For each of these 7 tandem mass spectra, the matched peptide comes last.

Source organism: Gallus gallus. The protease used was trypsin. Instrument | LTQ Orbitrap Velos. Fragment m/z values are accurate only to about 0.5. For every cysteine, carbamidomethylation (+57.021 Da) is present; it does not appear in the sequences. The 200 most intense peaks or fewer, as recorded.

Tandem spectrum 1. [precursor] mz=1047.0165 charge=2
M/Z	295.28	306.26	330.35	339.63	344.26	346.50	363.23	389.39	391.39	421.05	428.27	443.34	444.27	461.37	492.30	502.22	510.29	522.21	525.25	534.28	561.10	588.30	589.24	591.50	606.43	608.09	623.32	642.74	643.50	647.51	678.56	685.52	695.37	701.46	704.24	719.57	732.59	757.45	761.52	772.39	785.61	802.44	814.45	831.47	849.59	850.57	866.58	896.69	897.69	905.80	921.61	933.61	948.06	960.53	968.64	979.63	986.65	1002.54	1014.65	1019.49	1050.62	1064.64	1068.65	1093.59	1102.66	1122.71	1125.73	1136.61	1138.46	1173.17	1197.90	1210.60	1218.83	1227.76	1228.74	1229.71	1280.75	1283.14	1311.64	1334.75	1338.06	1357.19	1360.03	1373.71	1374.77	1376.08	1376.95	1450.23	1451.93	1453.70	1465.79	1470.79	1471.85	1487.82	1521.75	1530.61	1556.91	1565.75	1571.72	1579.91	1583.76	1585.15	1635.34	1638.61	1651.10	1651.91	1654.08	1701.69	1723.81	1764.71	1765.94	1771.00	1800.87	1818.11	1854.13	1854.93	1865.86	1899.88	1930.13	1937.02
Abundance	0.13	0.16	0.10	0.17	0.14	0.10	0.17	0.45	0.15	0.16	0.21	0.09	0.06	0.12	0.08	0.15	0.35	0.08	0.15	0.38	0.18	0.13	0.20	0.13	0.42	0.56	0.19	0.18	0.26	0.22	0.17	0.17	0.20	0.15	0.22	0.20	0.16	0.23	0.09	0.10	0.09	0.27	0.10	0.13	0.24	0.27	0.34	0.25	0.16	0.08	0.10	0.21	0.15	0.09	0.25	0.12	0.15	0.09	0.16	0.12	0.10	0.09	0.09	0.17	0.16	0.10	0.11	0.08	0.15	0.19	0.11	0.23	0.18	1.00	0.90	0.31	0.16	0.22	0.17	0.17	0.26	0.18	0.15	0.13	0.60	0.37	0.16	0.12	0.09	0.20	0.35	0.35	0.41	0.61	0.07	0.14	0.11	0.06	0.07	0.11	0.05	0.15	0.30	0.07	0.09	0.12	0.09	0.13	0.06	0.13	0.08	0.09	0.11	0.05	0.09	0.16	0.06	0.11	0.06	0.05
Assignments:
| m/z | ion |
|---|---|
| 363.23 | y3 |
| 510.29 | y4 |
| 623.32 | y5 |
| 896.69 | y8 |
| 1227.76 | y11 |
| 1374.77 | y12 |
| 1487.82 | y13 |
| 443.34 | b4 |
| 606.43 | b5 |
| 719.57 | b6 |
| 866.58 | b7 |
| 1470.79 | b13 |
| 1583.76 | b14 |
| 1818.11 | b16 |
| 588.30 | b5-H2O |
| 701.46 | b6-H2O |
| 1280.75 | b11-H2O |
| 1453.70 | b13-NH3 |
| 1565.75 | b14-H2O |
| 1800.87 | b16-NH3 |
| 1930.13 | b17-NH3 |
| 897.69 | y8 M+1 |
| 1228.74 | y11 M+1 |
Best hit: SLQNYIM(ox)PYATTAIFSEK [very strong]
Bonds covered: 9 of 17
Source protein: UTP20 small subunit processome component (UTP20, A0A8V0YC22)
Position in protein: 1616-1633

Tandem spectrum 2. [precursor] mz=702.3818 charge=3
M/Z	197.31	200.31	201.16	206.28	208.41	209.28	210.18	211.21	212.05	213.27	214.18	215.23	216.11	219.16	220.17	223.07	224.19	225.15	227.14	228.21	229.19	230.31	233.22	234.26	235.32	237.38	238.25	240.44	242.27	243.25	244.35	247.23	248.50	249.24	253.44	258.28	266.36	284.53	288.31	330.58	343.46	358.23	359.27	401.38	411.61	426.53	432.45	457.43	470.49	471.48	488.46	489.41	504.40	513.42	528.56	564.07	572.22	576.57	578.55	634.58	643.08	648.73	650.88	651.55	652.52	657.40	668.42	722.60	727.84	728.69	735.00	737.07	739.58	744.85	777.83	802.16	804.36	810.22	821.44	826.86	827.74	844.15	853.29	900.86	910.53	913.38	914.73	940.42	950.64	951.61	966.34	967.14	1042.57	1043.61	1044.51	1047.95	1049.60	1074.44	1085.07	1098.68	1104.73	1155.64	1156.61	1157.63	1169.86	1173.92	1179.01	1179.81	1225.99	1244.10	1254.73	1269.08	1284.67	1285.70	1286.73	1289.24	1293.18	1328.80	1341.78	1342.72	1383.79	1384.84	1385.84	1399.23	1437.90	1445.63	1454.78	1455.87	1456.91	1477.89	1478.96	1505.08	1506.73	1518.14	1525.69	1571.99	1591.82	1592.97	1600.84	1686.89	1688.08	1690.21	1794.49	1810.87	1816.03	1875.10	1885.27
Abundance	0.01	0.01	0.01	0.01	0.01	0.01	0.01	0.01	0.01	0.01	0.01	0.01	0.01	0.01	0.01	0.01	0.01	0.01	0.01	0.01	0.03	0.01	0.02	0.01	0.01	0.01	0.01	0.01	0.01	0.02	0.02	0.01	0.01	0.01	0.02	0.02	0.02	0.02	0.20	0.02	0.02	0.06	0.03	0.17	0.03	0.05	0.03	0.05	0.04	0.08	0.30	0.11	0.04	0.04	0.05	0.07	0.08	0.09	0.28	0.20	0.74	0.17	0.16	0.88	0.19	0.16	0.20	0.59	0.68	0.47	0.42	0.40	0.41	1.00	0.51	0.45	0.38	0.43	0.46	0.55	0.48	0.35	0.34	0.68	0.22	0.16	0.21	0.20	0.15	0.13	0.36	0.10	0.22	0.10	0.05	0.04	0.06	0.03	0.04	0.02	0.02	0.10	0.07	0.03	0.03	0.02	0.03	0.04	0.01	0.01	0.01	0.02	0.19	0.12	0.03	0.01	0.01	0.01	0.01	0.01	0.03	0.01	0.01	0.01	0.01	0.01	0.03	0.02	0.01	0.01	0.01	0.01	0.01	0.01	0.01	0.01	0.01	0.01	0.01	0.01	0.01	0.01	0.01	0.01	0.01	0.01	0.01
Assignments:
| m/z | ion |
|---|---|
| 288.31 | y2 |
| 401.38 | y3 |
| 488.46 | y4 |
| 651.55 | y5 |
| 722.60 | y6 |
| 821.44 | y7 |
| 411.61 | y7 2+ |
| 950.64 | y8 |
| 1179.01 | y10 |
| 1042.57 | b9 |
| 1155.64 | b10 |
| 578.55 | b10 2+ |
| 1284.67 | b11 |
| 643.08 | b11 2+ |
| 1383.79 | b12 |
| 1454.78 | b13 |
| 727.84 | b13 2+ |
| 853.29 | b15 2+ |
| 966.34 | b17 2+ |
| 470.49 | y4-H2O |
| 471.48 | y4-NH3 |
| 910.53 | b8-NH3 |
| 844.15 | b15-H2O 2+ |
| 900.86 | b16-H2O 2+ |
| 489.41 | y4 M+1 |
| 652.52 | y5 M+1 |
| 1043.61 | b9 M+1 |
| 1156.61 | b10 M+1 |
| 1285.70 | b11 M+1 |
| 1384.84 | b12 M+1 |
| 1455.87 | b13 M+1 |
Best hit: VQMLDNLLDIEVAYSLLR [very strong]
Bonds covered: 10 of 17
Source protein: Poly [ADP-ribose] polymerase 1 (PARP1, P26446)
Position in protein: 759-776

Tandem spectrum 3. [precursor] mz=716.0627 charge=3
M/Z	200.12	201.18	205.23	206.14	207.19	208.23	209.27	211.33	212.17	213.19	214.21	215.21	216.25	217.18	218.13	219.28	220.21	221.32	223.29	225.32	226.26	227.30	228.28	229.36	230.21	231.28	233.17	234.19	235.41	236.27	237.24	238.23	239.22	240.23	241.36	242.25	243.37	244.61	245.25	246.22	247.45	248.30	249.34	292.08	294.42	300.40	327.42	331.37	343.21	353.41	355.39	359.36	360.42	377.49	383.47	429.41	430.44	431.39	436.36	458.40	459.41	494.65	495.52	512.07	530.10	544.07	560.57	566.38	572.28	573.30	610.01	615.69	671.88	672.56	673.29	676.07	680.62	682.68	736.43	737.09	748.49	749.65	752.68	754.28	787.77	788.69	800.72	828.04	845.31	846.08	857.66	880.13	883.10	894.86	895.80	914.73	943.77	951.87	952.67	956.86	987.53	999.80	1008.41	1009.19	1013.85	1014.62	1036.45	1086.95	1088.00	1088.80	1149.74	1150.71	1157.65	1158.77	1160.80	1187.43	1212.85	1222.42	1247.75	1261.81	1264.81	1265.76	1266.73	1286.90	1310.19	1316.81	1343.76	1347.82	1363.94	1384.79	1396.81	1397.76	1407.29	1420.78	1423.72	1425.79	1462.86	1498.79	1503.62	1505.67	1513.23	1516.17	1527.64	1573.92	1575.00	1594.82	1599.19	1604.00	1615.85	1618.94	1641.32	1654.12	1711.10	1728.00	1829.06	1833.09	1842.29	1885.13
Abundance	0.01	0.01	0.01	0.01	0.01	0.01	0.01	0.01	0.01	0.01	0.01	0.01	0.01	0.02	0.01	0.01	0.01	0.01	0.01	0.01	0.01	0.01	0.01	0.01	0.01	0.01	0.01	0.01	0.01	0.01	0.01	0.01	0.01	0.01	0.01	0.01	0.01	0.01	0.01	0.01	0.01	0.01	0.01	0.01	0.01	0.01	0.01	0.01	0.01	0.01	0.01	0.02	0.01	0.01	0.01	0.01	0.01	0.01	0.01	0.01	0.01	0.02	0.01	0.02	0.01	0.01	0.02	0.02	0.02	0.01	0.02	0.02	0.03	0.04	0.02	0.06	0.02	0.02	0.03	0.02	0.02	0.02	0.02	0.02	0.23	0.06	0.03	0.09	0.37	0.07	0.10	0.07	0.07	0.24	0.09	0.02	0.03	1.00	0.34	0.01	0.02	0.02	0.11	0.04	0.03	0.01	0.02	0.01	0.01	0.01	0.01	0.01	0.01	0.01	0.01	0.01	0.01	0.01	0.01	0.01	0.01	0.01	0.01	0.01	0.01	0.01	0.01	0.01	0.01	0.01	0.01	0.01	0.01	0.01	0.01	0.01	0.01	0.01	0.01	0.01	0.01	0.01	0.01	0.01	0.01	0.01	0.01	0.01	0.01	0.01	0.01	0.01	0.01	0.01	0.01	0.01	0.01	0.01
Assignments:
| m/z | ion |
|---|---|
| 787.77 | y13 2+ |
| 845.31 | y14 2+ |
| 894.86 | y15 2+ |
| 951.87 | y16 2+ |
| 1008.41 | y17 2+ |
| 672.56 | y17 3+ |
| 359.36 | b3 |
| 217.18 | a2 |
| 360.42 | b3 M+1 |
Best hit: MLNVDPIVLESPQKFFLR [strong]
Bonds covered: 5 of 17
Source protein: Mis18-binding protein 1 (MIS18BP1, A0A8V0Z4U5)
Position in protein: 152-169

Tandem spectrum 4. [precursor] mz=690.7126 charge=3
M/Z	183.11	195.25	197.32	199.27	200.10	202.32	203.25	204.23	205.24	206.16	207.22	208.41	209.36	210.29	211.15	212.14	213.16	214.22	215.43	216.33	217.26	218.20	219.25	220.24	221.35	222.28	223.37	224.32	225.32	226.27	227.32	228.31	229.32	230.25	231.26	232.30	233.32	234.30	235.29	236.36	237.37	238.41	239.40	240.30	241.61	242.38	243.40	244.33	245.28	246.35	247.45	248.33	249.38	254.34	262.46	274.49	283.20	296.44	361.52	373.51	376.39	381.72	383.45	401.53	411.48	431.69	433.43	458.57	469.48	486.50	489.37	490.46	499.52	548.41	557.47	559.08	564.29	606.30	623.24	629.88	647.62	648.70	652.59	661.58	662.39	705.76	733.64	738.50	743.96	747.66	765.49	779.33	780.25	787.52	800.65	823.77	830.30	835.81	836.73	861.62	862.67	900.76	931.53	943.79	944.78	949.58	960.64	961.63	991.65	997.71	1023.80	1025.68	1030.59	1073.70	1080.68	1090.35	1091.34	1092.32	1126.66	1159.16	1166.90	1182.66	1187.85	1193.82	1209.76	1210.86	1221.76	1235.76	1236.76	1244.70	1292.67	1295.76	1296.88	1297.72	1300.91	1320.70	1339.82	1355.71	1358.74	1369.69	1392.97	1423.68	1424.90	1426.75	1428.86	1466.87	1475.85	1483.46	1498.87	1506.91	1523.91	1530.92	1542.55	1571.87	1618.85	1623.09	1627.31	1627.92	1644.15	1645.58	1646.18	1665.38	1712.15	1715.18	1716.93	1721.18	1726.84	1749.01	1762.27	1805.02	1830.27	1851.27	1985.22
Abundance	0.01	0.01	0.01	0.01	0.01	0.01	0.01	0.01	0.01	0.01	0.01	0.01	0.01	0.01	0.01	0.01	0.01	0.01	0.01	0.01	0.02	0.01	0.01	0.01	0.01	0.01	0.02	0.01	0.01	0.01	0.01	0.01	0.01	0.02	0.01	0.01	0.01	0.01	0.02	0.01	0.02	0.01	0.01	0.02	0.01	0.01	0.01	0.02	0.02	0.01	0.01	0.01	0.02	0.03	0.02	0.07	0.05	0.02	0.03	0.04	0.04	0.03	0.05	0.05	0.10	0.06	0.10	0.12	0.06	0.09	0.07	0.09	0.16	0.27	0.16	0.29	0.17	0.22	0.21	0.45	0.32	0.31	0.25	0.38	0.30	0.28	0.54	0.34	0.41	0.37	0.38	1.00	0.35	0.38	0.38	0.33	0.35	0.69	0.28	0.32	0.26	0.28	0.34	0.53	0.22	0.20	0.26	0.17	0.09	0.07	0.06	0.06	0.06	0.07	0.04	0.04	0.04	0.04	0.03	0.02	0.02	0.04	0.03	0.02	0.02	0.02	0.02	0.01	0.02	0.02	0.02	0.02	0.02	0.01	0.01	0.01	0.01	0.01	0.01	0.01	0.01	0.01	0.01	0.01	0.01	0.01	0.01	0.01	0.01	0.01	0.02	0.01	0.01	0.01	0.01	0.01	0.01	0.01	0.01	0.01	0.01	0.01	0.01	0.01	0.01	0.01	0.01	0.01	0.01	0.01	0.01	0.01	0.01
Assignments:
| m/z | ion |
|---|---|
| 274.49 | y2 |
| 411.48 | y3 |
| 548.41 | y4 |
| 647.62 | y5 |
| 861.62 | y7 |
| 431.69 | y7 2+ |
| 960.64 | y8 |
| 1073.70 | y9 |
| 606.30 | y10 2+ |
| 705.76 | y12 2+ |
| 779.33 | y13 2+ |
| 835.81 | y14 2+ |
| 557.47 | y14 3+ |
| 943.79 | y16 2+ |
| 401.53 | b4 |
| 661.58 | b6 |
| 997.71 | b9 |
| 499.52 | b9 2+ |
| 830.30 | b15 2+ |
| 1193.82 | y10-NH3 |
| 254.34 | b3-H2O |
| 383.45 | b4-H2O |
| 490.46 | b9-H2O 2+ |
| 1292.67 | b12-H2O |
| 244.33 | a3 |
| 486.50 | a5 |
| 961.63 | y8 M+1 |
Best hit: SPSELFAQHIVTIVHHVR [very strong]
Bonds covered: 12 of 17
Source protein: Thyroid hormone receptor associated protein 3 (THRAP3, F1NY54)
Position in protein: 634-651

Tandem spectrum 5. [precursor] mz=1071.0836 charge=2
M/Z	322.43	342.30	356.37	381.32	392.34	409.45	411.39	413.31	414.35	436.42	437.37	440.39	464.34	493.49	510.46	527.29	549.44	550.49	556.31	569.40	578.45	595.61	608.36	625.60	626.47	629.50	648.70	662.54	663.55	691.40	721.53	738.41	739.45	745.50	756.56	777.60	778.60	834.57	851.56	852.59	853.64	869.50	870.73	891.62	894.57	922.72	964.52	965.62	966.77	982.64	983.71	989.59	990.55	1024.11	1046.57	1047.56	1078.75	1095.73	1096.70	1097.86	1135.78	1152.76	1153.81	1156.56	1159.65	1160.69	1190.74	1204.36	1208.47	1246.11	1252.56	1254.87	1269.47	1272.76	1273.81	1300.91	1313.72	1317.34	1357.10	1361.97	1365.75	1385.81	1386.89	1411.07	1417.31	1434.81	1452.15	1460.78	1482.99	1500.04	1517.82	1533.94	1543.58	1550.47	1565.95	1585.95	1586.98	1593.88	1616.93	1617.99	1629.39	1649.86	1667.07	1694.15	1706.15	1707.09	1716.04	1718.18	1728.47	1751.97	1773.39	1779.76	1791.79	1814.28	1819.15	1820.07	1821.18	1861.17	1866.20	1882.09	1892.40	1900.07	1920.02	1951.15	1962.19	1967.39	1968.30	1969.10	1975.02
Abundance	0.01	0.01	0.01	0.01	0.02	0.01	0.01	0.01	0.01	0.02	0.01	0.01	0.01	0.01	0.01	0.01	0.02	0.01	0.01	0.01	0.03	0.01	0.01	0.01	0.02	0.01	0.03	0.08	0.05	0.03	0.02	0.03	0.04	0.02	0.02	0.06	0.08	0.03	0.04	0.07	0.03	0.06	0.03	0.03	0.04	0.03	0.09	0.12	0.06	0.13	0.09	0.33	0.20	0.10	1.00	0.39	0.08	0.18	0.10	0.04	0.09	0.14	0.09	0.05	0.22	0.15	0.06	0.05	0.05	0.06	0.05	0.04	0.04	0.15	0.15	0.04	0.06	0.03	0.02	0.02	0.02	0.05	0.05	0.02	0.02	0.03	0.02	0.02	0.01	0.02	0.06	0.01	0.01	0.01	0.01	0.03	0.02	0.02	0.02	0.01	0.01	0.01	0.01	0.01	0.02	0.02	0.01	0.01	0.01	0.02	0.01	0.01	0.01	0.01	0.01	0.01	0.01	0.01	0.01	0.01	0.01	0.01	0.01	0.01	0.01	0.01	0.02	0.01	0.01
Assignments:
| m/z | ion |
|---|---|
| 662.54 | y5 |
| 777.60 | y6 |
| 989.59 | y8 |
| 1046.57 | y9 |
| 1159.65 | y10 |
| 1272.76 | y11 |
| 1385.81 | y12 |
| 1585.95 | y14 |
| 756.56 | b8 |
| 869.50 | b9 |
| 982.64 | b10 |
| 1095.73 | b11 |
| 1152.76 | b12 |
| 1254.87 | y11-H2O |
| 738.41 | b8-H2O |
| 739.45 | b8-NH3 |
| 851.56 | b9-H2O |
| 852.59 | b9-NH3 |
| 964.52 | b10-H2O |
| 965.62 | b10-NH3 |
| 1078.75 | b11-NH3 |
| 1135.78 | b12-NH3 |
| 663.55 | y5 M+1 |
| 853.64 | b9-NH3 M+1 |
| 966.77 | b10-NH3 M+1 |
| 983.71 | b10 M+1 |
| 990.55 | y8 M+1 |
| 1047.56 | y9 M+1 |
| 1096.70 | b11 M+1 |
| 1153.81 | b12 M+1 |
| 1160.69 | y10 M+1 |
| 1273.81 | y11 M+1 |
| 1586.98 | y14 M+1 |
Best hit: AANEGLSLLLIGPDDLINFR [very strong]
Bonds covered: 8 of 19
Source protein: ATP-dependent RNA helicase (DDX24, A0A8V0Z289)
Position in protein: 646-665

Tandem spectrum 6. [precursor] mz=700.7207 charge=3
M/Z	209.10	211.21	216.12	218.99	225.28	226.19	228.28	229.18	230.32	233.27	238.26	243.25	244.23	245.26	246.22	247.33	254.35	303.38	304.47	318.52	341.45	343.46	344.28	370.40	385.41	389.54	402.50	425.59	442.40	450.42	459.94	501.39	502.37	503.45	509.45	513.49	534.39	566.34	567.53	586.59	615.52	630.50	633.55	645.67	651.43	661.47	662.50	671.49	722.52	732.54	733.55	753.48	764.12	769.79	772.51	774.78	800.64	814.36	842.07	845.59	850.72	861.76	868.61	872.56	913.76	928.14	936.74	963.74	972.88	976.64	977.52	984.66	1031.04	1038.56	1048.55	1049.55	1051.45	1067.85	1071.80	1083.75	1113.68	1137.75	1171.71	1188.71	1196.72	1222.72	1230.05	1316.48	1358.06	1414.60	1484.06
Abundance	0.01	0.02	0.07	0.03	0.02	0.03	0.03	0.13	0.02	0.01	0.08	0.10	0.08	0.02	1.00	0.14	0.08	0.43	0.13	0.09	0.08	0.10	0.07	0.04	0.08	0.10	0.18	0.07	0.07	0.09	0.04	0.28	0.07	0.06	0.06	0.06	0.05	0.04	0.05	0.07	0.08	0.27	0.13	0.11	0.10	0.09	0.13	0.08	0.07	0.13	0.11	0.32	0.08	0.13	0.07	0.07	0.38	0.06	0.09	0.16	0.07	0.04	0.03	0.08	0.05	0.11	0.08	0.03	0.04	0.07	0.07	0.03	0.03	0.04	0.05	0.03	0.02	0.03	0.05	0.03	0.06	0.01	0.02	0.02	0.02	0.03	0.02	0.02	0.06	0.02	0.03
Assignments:
| m/z | ion |
|---|---|
| 246.22 | y2 |
| 303.38 | y3 |
| 402.50 | y4 |
| 501.39 | y5 |
| 630.50 | y6 |
| 800.64 | y8 |
| 913.76 | y9 |
| 984.66 | y10 |
| 1071.80 | y11 |
| 661.47 | b6 |
| 732.54 | b7 |
| 928.14 | b19 2+ |
| 963.74 | b20 2+ |
| 228.28 | y2-H2O |
| 229.18 | y2-NH3 |
| 385.41 | y4-NH3 |
| 633.55 | a6 |
| 502.37 | y5 M+1 |
Best hit: SKMSQVAPSLSALIGEVVGAR [very strong]
Bonds covered: 12 of 20

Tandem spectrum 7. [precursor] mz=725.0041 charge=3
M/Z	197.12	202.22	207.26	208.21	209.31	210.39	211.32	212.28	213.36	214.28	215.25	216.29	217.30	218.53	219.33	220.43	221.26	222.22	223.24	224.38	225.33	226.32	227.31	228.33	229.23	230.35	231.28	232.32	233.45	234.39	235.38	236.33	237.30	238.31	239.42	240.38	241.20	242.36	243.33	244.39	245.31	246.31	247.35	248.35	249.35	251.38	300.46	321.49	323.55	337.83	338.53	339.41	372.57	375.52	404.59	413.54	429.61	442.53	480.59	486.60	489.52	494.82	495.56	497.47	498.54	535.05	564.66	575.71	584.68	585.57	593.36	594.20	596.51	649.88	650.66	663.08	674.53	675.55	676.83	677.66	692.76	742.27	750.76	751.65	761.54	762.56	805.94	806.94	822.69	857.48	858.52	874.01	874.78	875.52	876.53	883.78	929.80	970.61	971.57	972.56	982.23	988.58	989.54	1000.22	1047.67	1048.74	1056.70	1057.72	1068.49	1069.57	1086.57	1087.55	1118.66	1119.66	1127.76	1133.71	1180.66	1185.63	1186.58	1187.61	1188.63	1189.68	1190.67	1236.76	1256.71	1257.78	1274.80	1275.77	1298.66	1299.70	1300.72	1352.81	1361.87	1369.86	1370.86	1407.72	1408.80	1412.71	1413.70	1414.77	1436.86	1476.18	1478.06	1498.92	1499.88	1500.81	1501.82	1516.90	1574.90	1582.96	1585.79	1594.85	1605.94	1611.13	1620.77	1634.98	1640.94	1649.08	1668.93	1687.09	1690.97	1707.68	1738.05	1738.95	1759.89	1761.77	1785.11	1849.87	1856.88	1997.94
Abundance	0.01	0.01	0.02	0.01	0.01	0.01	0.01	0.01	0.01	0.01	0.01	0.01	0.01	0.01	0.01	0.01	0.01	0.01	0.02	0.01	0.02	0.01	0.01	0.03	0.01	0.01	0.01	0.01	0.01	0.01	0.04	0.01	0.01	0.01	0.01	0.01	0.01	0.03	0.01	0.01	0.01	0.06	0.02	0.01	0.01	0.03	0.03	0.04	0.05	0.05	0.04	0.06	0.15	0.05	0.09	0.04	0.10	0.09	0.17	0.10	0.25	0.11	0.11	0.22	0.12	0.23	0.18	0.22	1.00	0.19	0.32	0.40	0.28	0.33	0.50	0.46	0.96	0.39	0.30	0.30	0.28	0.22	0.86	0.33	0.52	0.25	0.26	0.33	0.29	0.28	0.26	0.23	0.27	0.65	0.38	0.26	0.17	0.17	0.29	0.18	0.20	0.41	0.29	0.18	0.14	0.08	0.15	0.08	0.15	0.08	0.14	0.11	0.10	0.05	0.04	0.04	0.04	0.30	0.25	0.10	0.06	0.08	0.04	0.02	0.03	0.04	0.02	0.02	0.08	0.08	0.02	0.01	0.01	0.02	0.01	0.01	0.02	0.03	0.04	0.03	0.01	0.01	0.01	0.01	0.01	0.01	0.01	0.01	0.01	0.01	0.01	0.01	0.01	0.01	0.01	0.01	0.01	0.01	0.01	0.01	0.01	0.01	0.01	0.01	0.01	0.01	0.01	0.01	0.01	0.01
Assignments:
| m/z | ion |
|---|---|
| 246.31 | y2 |
| 674.53 | y6 |
| 337.83 | y6 2+ |
| 761.54 | y7 |
| 875.52 | y8 |
| 988.58 | y9 |
| 494.82 | y9 2+ |
| 413.54 | b7 2+ |
| 1086.57 | b9 |
| 1185.63 | b10 |
| 593.36 | b10 2+ |
| 1298.66 | b11 |
| 649.88 | b11 2+ |
| 1412.71 | b12 |
| 750.76 | b13 2+ |
| 228.33 | y2-H2O |
| 857.48 | y8-H2O |
| 970.61 | y9-H2O |
| 535.05 | b9-H2O 2+ |
| 971.57 | y9-NH3 or y17-H2O 2+ |
| 1000.22 | b18 2+ or y18-H2O 2+ |
| 675.55 | y6 M+1 |
| 762.56 | y7 M+1 |
| 876.53 | y8 M+1 |
| 989.54 | y9 M+1 |
| 1186.58 | b10 M+1 |
| 1299.70 | b11 M+1 |
Best hit: RGDFTTFCTVINSPSDEAR [very strong]
Bonds covered: 7 of 18
Source protein: Retinoic acid induced 1 (RAI1, A0A8V0Z8U7)
Position in protein: 1620-1638